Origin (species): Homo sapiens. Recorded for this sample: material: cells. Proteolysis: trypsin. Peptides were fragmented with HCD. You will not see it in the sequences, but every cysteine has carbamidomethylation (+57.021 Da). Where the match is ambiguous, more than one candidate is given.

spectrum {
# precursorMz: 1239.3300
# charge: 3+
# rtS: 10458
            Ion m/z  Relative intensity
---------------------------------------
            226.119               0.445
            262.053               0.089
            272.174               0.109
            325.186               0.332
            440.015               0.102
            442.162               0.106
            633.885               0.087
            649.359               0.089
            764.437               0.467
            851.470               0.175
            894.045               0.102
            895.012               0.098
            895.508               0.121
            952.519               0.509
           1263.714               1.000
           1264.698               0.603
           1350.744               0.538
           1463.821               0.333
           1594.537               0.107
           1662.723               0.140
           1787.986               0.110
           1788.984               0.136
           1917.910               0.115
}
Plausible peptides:
1. EVTPILAQTQSSGPQTSTTPQVLSPTITSPPNALPR at M+1 0.45
2. EVTPILAQTQSSGPQTSTTPQ[Deamidated]VLSPTITSPPNALPR 0.10
Measured neutral mass: 3714.968 Da (M+1 peak)
Ion assignments for the first candidate:
- 272.174: y2
- 764.437: y7
- 851.470: y8
- 952.519: y9
- 1263.714: y12
- 1350.744: y13
- 1463.821: y14
- 1787.986: y17
- 226.119: internal PQ
- 325.186: internal PQV
- 1788.984: y17 13C